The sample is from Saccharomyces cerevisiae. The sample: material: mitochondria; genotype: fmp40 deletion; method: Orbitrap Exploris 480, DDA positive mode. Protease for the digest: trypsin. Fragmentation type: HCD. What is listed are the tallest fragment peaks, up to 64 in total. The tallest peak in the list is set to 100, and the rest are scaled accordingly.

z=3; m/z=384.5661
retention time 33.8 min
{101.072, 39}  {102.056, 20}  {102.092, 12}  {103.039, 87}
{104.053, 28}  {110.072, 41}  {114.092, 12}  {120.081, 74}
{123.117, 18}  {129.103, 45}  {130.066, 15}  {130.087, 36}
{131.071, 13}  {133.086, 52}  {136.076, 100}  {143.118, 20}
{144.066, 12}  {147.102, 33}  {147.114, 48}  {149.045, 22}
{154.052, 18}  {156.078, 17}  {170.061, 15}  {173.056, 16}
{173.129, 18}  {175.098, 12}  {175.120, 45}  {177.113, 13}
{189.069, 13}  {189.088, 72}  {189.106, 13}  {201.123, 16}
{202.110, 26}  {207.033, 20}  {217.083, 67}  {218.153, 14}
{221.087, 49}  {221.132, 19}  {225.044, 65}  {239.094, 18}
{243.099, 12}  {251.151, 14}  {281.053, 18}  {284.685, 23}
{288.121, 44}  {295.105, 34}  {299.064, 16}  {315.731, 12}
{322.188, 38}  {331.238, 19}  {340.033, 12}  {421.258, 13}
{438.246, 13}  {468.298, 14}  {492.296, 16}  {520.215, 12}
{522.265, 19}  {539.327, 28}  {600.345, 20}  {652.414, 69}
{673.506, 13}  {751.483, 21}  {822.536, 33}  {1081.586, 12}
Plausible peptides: {"ISEAVLAHIAK": "99%"}
Calculated monoisotopic mass: 1150.6710 Da | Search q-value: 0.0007 | Taxon: Saccharomyces cerevisiae | Residues whose order the peaks leave open: I1-S2
Annotation:
{101.072, 39} [unknown]  {102.056, 20} [E immonium]  {102.092, 12} [unknown]  {103.039, 87} [unknown]
{104.053, 28} [unknown]  {110.072, 41} [H immonium]  {114.092, 12} [unknown]  {120.081, 74} [unknown]
{123.117, 18} [unknown]  {129.103, 45} [y1-H2O]  {130.066, 15} [unknown]  {130.087, 36} [y1-NH3]
{131.071, 13} [unknown]  {133.086, 52} [unknown]  {136.076, 100} [unknown]  {143.118, 20} [unknown]
{144.066, 12} [unknown]  {147.102, 33} [unknown]  {147.114, 48} [y1]  {149.045, 22} [unknown]
{154.052, 18} [unknown]  {156.078, 17} [unknown]  {170.061, 15} [unknown]  {173.056, 16} [unknown]
{173.129, 18} [a2]  {175.098, 12} [unknown]  {175.120, 45} [unknown]  {177.113, 13} [unknown]
{189.069, 13} [unknown]  {189.088, 72} [unknown]  {189.106, 13} [unknown]  {201.123, 16} [b2]
{202.110, 26} [unknown]  {207.033, 20} [unknown]  {217.083, 67} [unknown]  {218.153, 14} [y2]
{221.087, 49} [unknown]  {221.132, 19} [unknown]  {225.044, 65} [unknown]  {239.094, 18} [unknown]
{243.099, 12} [unknown]  {251.151, 14} [unknown]  {281.053, 18} [unknown]  {284.685, 23} [unknown]
{288.121, 44} [unknown]  {295.105, 34} [unknown]  {299.064, 16} [unknown]  {315.731, 12} [unknown]
{322.188, 38} [unknown]  {331.238, 19} [y3]  {340.033, 12} [unknown]  {421.258, 13} [unknown]
{438.246, 13} [unknown]  {468.298, 14} [y4]  {492.296, 16} [unknown]  {520.215, 12} [unknown]
{522.265, 19} [unknown]  {539.327, 28} [y5]  {600.345, 20} [unknown]  {652.414, 69} [y6]
{673.506, 13} [unknown]  {751.483, 21} [y7]  {822.536, 33} [y8]  {1081.586, 12} [unknown]